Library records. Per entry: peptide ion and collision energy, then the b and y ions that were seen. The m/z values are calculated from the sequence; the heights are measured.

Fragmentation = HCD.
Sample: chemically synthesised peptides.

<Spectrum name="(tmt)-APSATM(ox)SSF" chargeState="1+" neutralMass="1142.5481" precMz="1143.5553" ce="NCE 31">
<x>253.118 301.207 340.150 398.260 485.292 487.186 556.329 588.233 657.377 659.271 804.412 843.355 891.444 978.476</x>
<ab>20 999 20 80 290 30 500 30 539 10 90 330 70 50</ab>
<label>"y2" "b1" "y3" "b2" "b3" "y4" "b4" "y5" "b5" "y6" "b6" "y8" "b7" "b8"</label>
</Spectrum>

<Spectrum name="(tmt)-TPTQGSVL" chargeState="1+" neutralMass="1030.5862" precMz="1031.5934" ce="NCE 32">
<x>331.218 428.271 503.282 529.318 604.330 657.377 701.383 714.398 801.430 900.499</x>
<ab>999 10 70 230 20 310 440 180 410 270</ab>
<label>"b1" "b2" "y5" "b3" "y6" "b4" "y7" "b5" "b6" "b7"</label>
</Spectrum>

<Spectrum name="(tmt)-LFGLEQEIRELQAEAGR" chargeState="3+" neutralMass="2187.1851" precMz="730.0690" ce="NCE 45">
<x>175.119 232.140 303.178 343.254 432.220 490.323 503.257 515.275 547.344 571.817 631.316 636.339 658.382 660.428 700.368 722.904 744.400 764.889 779.446 789.471 821.431 843.475 849.942 873.442 878.993 917.529 923.476 943.515 1007.544 1029.544 1046.572 1142.628 1159.656</x>
<ab>909 190 999 769 140 340 320 60 899 280 240 30 70 629 110 120 380 20 70 509 20 120 50 350 30 190 90 30 30 40 190 20 40</ab>
<label>"y1" "y2" "y3" "b1" "y4" "b2" "y5" "y9^2+" "b3" "y10^2+" "y6" "y11^2+" "b9^2+" "b4" "y12^2+" "b10^2+" "y7" "y13^2+" "b11^2+" "b5" "y14^2+" "b12^2+" "y15^2+" "y8" "b13^2+" "b6" "y16^2+" "b14^2+" "b16^2+" "y9" "b7" "y10" "b8"</label>
</Spectrum>

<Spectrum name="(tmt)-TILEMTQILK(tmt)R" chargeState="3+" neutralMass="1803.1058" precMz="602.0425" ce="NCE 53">
<x>175.119 331.218 444.302 532.377 557.386 559.849 645.461 686.429 758.545 817.469 886.604 918.517 987.651 1118.692 1247.734</x>
<ab>760 999 912 43 543 22 43 652 22 130 22 43 22 22 22</ab>
<label>"y1" "b1" "b2" "y2" "b3" "y7^2+" "y3" "b4" "y4" "b5" "y5" "b6" "y6" "y7" "y8"</label>
</Spectrum>

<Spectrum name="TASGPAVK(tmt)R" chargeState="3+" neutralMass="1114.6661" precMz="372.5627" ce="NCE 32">
<x>173.092 175.119 316.226 351.745 400.271 428.782 472.298 507.816</x>
<ab>130 100 10 40 140 180 999 280</ab>
<label>"b2" "y1" "y3^2+" "y4^2+" "y5^2+" "y6^2+" "y7^2+" "y8^2+"</label>
</Spectrum>

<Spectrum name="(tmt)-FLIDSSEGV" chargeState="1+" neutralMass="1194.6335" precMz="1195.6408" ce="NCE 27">
<x>377.239 490.323 593.241 603.407 706.325 718.434 805.466 819.409 892.498 1021.540 1078.562</x>
<ab>210 390 20 450 20 999 290 30 280 529 200</ab>
<label>"b1" "b2" "y6" "b3" "y7" "b4" "b5" "y8" "b6" "b7" "b8"</label>
</Spectrum>

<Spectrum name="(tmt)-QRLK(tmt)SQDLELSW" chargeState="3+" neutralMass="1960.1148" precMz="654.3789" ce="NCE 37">
<x>205.097 257.669 292.129 358.229 405.213 492.840 514.330 536.356 600.385 657.898 714.440 778.962 802.454 835.504 879.020</x>
<ab>490 30 500 20 10 20 30 10 40 789 230 999 10 210 110</ab>
<label>"y1" "b2^2+" "y2" "b1" "y3" "b4^2+" "b2" "b5^2+" "b6^2+" "b7^2+" "b8^2+" "b9^2+" "y11^2+" "b10^2+" "b11^2+"</label>
</Spectrum>

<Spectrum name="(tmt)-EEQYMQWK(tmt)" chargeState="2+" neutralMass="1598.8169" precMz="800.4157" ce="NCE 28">
<x>359.213 376.276 488.255 562.355 616.314 690.414 779.377 821.454 910.418 984.517 1038.476 1112.576 1241.619</x>
<ab>709 999 729 809 619 509 609 609 579 400 619 420 310</ab>
<label>"b1" "y1" "b2" "y2" "b3" "y3" "b4" "y4" "b5" "y5" "b6" "y6" "y7"</label>
</Spectrum>